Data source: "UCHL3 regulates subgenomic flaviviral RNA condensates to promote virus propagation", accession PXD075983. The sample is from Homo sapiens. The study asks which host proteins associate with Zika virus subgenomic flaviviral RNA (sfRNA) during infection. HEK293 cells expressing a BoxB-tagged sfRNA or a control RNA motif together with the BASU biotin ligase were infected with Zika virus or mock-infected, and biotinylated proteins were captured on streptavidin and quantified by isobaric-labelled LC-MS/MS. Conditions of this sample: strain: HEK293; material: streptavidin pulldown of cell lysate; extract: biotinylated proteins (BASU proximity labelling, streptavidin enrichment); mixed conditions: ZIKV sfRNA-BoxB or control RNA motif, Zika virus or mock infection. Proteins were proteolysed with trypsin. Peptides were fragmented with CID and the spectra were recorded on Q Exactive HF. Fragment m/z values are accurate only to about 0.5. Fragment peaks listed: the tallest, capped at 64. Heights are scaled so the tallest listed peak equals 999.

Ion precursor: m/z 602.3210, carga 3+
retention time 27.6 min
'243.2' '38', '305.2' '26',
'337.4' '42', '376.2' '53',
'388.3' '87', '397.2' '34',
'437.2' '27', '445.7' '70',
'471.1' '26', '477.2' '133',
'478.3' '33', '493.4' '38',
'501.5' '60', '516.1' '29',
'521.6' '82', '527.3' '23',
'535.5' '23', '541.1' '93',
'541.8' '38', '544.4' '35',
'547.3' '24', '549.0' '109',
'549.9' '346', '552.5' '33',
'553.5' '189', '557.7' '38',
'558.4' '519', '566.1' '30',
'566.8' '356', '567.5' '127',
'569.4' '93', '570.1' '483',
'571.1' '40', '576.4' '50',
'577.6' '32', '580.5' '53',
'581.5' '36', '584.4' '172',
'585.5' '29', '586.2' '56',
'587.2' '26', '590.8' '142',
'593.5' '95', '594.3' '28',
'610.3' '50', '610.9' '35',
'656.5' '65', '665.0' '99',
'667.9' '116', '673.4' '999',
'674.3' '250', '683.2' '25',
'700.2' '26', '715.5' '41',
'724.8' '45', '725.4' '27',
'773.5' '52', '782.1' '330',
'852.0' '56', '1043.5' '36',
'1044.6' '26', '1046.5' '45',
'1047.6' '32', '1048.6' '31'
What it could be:
- LENNDNK[TMTpro]PVTNSR, 99%
Formula: C68[13C]7H126N22[15N]2O27; Monoisotopic mass: 1803.9400 Da; Backbone bonds with an ion: 8 of 12; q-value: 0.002; Observed mass: 1803.941 Da
Matched peaks:
'243.2' '38' b2, '305.2' '26' ?,
'337.4' '42' y6++, '376.2' '53' y3,
'388.3' '87' ?, '397.2' '34' ?,
'437.2' '27' ?, '445.7' '70' ?,
'471.1' '26' b4, '477.2' '133' y4,
'478.3' '33' y4 iso1, '493.4' '38' ?,
'501.5' '60' ?, '516.1' '29' ?,
'521.6' '82' y11+++, '527.3' '23' ?,
'535.5' '23' ?, '541.1' '93' ?,
'541.8' '38' ?, '544.4' '35' ?,
'547.3' '24' ?, '549.0' '109' ?,
'549.9' '346' ?, '552.5' '33' ?,
'553.5' '189' y7++, '557.7' '38' ?,
'558.4' '519' ?, '566.1' '30' ?,
'566.8' '356' b7++, '567.5' '127' ?,
'569.4' '93' ?, '570.1' '483' ?,
'571.1' '40' ?, '576.4' '50' y5,
'577.6' '32' ?, '580.5' '53' ?,
'581.5' '36' ?, '584.4' '172' ?,
'585.5' '29' ?, '586.2' '56' b5,
'587.2' '26' b5 iso1, '590.8' '142' ?,
'593.5' '95' ?, '594.3' '28' ?,
'610.3' '50' ?, '610.9' '35' ?,
'656.5' '65' ?, '665.0' '99' b9++,
'667.9' '116' y9++, '673.4' '999' y6,
'674.3' '250' y6 iso1, '683.2' '25' ?,
'700.2' '26' b6, '715.5' '41' b10++,
'724.8' '45' ?, '725.4' '27' ?,
'773.5' '52' ?, '782.1' '330' y11++,
'852.0' '56' ?, '1043.5' '36' ?,
'1044.6' '26' ?, '1046.5' '45' ?,
'1047.6' '32' ?, '1048.6' '31' ?